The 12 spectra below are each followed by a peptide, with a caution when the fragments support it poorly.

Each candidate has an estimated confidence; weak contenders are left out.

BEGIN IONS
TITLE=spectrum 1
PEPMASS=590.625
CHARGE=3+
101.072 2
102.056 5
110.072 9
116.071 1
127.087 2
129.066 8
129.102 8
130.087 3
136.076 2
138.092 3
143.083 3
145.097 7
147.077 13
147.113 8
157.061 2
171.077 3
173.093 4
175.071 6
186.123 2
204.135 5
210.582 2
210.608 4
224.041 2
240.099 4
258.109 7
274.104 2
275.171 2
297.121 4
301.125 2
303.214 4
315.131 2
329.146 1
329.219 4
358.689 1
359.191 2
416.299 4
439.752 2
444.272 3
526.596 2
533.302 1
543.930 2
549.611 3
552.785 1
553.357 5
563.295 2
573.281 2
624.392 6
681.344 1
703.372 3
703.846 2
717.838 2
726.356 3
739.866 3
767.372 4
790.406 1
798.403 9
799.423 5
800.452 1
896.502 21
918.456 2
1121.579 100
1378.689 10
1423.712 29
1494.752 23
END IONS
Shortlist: {"SSTAKDAN[-17.0265]DVC[+71.0371]AHIRK": 0.35}
Fragment ions: {"imm. H": 110.072, "y1-H2O": 129.102, "y1-NH3": 130.087, "a2": 147.077, "y1": 147.113, "b2-H2O": 157.061, "b2": 175.071, "b3-H2O": 258.109, "y2": 303.214, "b4-H2O": 329.146, "y3": 416.299, "y4": 553.357, "y5": 624.392, "y12-NH3²⁺": 703.846, "y14²⁺": 798.403, "y12": 1423.712, "y13": 1494.752}

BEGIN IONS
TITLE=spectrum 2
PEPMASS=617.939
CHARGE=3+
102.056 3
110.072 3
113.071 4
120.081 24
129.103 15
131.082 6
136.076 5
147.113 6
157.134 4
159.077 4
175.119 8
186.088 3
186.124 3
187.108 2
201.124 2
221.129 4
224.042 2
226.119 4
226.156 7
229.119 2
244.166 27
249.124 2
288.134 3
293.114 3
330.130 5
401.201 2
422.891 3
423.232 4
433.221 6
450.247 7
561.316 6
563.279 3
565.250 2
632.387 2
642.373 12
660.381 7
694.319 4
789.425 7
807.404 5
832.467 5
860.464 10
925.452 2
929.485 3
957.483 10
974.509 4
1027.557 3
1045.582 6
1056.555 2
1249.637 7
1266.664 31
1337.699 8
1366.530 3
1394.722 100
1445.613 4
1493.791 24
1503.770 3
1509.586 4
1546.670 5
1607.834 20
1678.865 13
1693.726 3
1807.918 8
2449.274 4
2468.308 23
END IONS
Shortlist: {"GTFTMHM[+15.9949]DHYEE[+14.0157]VPK": 0.35, "GTFTM[+15.9949]HMDHYEE[+14.0157]VPK": 0.15, "GTFTMHM[+15.9949]DHYE[+14.0157]EVPK": 0.10, "GTFTMHM[+15.9949]D[+14.0157]HYEEVPK": 0.05}
Fragment ions for the first candidate: {"imm. E": 102.056, "imm. H": 110.072, "imm. F": 120.081, "y1-H2O": 129.103, "a2": 131.082, "imm. Y": 136.076, "y1": 147.113, "b2": 159.077, "y2-H2O": 226.156, "y2": 244.166, "b3-H2O": 288.134, "y13³⁺": 565.250, "b11": 1366.530, "y11": 1445.613, "b12": 1509.586, "y12": 1546.670, "y13": 1693.726}

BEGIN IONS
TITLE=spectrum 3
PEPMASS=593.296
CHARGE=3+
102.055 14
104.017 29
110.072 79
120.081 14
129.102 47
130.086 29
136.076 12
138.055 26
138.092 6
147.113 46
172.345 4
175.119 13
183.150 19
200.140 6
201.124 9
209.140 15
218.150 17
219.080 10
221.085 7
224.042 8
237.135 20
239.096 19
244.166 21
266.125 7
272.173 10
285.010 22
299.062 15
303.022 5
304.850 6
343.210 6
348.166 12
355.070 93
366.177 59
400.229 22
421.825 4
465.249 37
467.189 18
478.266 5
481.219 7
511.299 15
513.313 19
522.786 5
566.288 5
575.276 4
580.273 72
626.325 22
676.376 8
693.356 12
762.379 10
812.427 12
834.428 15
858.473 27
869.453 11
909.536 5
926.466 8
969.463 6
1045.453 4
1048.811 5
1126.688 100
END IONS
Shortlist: {"HVDDLLSEGSVN[+0.9840]HQVK": 0.98}
Fragment ions: {"imm. E": 102.055, "imm. H": 110.072, "y1-H2O": 129.102, "y1-NH3": 130.086, "y1": 147.113, "a2": 209.140, "b2": 237.135, "b4": 467.189, "y4": 511.299, "b5": 580.273, "y5": 626.325, "b6": 693.356, "b7-H2O": 762.379, "y7": 812.427, "y8": 869.453}

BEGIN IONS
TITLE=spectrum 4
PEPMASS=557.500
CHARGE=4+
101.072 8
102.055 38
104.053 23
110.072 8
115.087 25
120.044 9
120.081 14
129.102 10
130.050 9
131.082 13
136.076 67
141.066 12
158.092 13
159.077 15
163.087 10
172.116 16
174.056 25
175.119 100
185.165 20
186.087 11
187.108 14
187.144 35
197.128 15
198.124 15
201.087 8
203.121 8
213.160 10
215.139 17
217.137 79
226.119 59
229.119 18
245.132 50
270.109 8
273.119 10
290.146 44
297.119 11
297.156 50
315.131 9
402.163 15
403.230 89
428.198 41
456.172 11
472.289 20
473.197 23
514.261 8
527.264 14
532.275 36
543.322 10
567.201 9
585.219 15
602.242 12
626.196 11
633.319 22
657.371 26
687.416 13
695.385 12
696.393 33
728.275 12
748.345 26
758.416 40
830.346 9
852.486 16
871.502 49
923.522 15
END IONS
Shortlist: {"ASENAEIDVPQAMVDTELDR + an aluminium ion in place of three protons (+23.958 Da) (site open)": 0.90}
Fragment ions: {"imm. Q": 101.072, "imm. E": 102.055, "imm. M": 104.053, "a2": 131.082, "b2-H2O": 141.066, "y1-NH3": 158.092, "b2": 159.077, "y1": 175.119, "b3-H2O": 270.109, "y2-NH3": 273.119, "y2": 290.146, "int(ENA-H2O)": 297.119, "int(PQA)": 297.156, "int(ENA)": 315.131, "b4": 402.163, "y3": 403.230, "int(PQAM)": 428.198, "b5-NH3": 456.172, "b5": 473.197, "y4-H2O": 514.261, "int(PQAMV)": 527.264, "y4": 532.275, "b6": 626.196, "y5": 633.319, "y6": 748.345}

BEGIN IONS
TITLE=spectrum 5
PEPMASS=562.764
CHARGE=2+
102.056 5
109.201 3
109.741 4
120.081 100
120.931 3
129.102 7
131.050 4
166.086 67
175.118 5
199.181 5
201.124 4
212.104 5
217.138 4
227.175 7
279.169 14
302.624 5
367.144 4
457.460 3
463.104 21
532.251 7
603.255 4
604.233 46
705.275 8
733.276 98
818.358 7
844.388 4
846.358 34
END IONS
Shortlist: {"VGPNPDELLF with an aluminium ion in place of three protons (+23.958 Da) (unlocalised)": 0.40}
Fragment ions: {"imm. E": 102.056, "imm. F": 120.081, "a2": 129.102, "y1": 166.086, "int(LL-CO)": 199.181, "int(PN)": 212.104, "int(LL)": 227.175, "y2": 279.169, "b6": 604.233, "a7": 705.275, "b7": 733.276, "a8": 818.358, "b8": 846.358}

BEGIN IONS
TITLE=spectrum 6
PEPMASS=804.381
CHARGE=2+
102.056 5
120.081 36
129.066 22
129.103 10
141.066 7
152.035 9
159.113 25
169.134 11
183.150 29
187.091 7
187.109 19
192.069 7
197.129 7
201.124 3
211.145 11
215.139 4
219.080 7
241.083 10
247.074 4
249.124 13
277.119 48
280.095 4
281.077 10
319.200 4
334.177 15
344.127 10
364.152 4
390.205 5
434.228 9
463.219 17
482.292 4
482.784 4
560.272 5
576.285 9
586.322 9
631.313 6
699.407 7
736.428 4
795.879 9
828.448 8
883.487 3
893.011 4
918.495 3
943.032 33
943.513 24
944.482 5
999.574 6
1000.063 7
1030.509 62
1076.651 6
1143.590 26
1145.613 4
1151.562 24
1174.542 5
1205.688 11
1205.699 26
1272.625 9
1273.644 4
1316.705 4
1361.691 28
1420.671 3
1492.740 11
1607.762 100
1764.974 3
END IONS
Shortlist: {"DMPIPQELIDASEK plus a sodium ion in place of a proton (+21.982 Da), site not determined": 0.30}
Fragment ions: {"imm. E": 102.056, "y1-H2O": 129.103, "a2": 219.080, "b2": 247.074, "b3": 344.127, "y4": 434.228, "y10²⁺": 576.285, "p-NH3²⁺": 795.879, "y10": 1151.562, "b10": 1174.542, "y12": 1361.691, "y13": 1492.740, "p": 1607.762}

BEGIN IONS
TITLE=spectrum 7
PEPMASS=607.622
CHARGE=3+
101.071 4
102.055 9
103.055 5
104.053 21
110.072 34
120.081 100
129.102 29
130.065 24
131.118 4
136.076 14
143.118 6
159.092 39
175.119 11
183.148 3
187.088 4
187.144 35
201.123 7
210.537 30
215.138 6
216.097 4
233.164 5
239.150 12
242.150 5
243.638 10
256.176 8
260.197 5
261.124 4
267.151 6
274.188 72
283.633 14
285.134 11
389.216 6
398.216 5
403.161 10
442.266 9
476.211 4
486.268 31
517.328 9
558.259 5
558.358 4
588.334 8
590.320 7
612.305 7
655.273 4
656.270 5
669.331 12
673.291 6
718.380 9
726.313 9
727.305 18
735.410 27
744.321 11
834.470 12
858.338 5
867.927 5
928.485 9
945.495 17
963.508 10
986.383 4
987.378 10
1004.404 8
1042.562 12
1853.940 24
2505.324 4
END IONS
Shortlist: unknown

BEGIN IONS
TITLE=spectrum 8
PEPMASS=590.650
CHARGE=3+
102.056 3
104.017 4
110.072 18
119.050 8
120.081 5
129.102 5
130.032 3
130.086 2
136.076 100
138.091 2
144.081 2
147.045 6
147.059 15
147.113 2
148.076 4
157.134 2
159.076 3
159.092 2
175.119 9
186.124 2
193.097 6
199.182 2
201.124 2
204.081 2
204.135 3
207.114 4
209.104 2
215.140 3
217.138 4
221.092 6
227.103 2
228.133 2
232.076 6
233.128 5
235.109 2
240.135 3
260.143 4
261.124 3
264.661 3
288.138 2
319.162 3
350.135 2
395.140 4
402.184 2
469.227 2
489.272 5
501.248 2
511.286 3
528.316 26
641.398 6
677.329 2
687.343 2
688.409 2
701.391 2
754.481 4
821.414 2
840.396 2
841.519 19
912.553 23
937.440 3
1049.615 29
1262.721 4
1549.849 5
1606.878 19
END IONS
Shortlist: {"YGC[+71.0371]INVHASLLPE[+14.0157]LR": 0.40}
Fragment ions: {"imm. H": 110.072, "imm. Y": 136.076, "int(AS)": 159.076, "y1": 175.119, "a2": 193.097, "int(SL)": 201.124, "int(GC[+71.0371]-CO)": 204.081, "int(HA)": 209.104, "b2": 221.092, "int(IN)": 228.133, "int(GC[+71.0371])": 232.076, "int(C[+71.0371]I-CO)": 260.143, "y4²⁺": 264.661, "int(C[+71.0371]I)": 288.138, "b3": 395.140, "int(C[+71.0371]IN)": 402.184, "int(C[+71.0371]INV)": 501.248, "y4-NH3": 511.286, "y4": 528.316, "y5": 641.398, "y12²⁺": 688.409, "y6": 754.481, "b7-H2O": 840.396, "y7": 841.519, "y8": 912.553, "y9": 1049.615, "y11": 1262.721, "y13": 1549.849, "y14": 1606.878}

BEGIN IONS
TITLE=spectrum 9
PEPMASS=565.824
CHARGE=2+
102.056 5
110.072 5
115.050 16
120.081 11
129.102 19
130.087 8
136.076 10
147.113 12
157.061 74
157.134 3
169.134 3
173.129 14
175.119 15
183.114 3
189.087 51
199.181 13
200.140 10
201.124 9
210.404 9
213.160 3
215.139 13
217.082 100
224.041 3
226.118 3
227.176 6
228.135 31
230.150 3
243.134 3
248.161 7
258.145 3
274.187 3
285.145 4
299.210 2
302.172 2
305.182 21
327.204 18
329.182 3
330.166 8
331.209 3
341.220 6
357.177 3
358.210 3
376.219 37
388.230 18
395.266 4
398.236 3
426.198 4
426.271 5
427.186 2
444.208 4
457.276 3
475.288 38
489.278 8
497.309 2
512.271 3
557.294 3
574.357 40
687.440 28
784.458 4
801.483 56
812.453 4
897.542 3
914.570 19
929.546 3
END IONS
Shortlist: no confident match

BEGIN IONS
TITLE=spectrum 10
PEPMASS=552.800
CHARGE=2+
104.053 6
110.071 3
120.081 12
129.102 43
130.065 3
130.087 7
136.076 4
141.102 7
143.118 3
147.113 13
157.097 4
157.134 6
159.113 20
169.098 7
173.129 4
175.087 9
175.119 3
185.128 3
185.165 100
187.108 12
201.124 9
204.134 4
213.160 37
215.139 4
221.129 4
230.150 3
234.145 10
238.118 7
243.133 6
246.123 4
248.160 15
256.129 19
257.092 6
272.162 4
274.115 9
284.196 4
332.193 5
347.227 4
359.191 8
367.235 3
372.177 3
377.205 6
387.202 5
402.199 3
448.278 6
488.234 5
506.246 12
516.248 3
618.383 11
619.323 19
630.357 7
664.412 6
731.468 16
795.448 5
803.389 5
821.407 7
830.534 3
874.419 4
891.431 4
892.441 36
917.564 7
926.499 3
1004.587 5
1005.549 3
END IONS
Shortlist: {"VIAW[+15.9949]LEETK": 0.75}
Fragment ions: {"y1-H2O": 129.102, "y1-NH3": 130.087, "y1": 147.113, "int(IA-CO)": 157.134, "int(IA)": 185.128, "a2": 185.165, "b2": 213.160, "int(LE-CO)": 215.139, "y2-H2O": 230.150, "int(LE)": 243.133, "y2": 248.160, "b3": 284.196, "y3-H2O": 359.191, "int(LEE)": 372.177, "y3": 377.205, "int(IAW[+15.9949])": 387.202, "y6-H2O²⁺": 402.199, "y4-H2O": 488.234, "y4": 506.246, "int(AW[+15.9949]LE)": 516.248, "y6-H2O": 803.389, "y6": 821.407, "y7": 892.441}

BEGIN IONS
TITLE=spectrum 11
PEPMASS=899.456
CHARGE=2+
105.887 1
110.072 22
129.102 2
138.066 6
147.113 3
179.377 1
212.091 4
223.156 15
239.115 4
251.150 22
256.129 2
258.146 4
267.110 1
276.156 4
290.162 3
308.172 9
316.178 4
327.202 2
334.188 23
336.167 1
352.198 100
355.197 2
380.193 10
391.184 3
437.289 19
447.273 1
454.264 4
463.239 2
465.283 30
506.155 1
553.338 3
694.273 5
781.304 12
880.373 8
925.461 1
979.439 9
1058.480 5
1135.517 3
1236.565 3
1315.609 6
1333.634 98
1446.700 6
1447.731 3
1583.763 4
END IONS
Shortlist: {"LTHLPTGVVVSC[+71.0371]Q[+0.9840]DEK": 0.90}
Fragment ions: {"imm. H": 110.072, "y1-H2O": 129.102, "y1": 147.113, "int(HL-CO)": 223.156, "int(TH)": 239.115, "int(HL)": 251.150, "int(PTG)": 256.129, "y2-H2O": 258.146, "y2": 276.156, "b3-H2O": 334.188, "b3": 352.198, "int(PTGV)": 355.197, "y3": 391.184, "a4": 437.289, "b4-H2O": 447.273, "int(PTGVV)": 454.264, "b4": 465.283, "int(SC[+71.0371]Q[+0.9840]D)": 506.155, "int(PTGVVV)": 553.338, "y5": 694.273, "y6": 781.304, "y7": 880.373, "y8": 979.439, "y11": 1236.565, "y12-H2O": 1315.609, "y12": 1333.634, "y13": 1446.700, "y14": 1583.763}

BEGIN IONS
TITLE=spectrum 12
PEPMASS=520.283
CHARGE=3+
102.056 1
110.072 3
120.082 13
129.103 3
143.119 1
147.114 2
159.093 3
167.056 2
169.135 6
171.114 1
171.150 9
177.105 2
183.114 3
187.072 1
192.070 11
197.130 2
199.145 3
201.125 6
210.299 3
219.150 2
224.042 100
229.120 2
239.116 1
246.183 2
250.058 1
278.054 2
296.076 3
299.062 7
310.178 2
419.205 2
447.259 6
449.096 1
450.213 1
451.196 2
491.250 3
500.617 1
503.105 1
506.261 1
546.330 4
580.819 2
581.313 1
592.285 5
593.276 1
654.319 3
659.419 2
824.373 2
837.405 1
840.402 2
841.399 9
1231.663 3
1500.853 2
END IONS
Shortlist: {"EVVAGEDSLIVN[+0.9840]GKK": 0.85}
Fragment ions: {"a1": 102.056, "y1-H2O": 129.103, "y1": 147.114, "a2": 201.125, "b2": 229.120, "b3-H2O": 310.178, "y4": 447.259, "y5": 546.330, "y11²⁺": 580.819, "y6": 659.419, "y12": 1231.663}

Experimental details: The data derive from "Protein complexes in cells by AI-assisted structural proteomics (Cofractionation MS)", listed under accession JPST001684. Material from Bacillus subtilis subsp. subtilis str. 168 was analysed. The proteins had been digested by trypsin. Mass spectrometer used: Q Exactive.